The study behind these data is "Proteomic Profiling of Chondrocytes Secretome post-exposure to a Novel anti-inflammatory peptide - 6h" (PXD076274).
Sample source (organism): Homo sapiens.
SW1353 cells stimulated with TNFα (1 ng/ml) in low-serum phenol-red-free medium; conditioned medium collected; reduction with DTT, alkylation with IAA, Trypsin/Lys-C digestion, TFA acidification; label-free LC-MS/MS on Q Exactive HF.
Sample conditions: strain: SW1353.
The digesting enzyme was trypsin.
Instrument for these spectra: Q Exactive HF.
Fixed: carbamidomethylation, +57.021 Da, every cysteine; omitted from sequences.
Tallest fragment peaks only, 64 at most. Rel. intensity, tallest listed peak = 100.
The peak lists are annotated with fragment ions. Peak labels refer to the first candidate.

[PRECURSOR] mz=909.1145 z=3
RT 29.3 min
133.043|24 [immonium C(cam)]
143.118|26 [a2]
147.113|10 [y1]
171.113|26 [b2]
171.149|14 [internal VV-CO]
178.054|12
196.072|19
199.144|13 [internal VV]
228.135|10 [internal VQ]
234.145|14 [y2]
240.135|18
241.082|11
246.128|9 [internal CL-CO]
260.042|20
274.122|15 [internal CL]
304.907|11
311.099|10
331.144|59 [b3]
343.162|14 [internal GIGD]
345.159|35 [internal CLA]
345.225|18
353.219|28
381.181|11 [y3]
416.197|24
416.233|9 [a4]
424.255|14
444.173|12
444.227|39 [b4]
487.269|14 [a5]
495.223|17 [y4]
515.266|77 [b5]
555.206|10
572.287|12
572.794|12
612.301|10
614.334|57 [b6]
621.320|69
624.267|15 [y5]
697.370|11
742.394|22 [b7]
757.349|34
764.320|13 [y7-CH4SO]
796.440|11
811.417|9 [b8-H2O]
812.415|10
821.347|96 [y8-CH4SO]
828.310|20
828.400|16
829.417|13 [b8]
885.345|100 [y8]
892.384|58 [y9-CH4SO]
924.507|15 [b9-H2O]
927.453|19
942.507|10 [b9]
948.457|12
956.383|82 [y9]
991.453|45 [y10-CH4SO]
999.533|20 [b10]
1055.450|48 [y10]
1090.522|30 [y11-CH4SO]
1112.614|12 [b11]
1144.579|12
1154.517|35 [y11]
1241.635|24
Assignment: AVCLAVQSIGIGDSSIVVAGGM[Oxidation]ENM[Oxidation]SK
Confidence: 99%
Modified residues: oxidation on M22 and oxidation on M25 | Calculated mass: 2724.3132 Da | Precursor mass error: +3.1 ppm | Bonds covered: 19 of 26 | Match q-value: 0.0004 | Protein's organism: Homo sapiens | Neutral mass: 2724.322 Da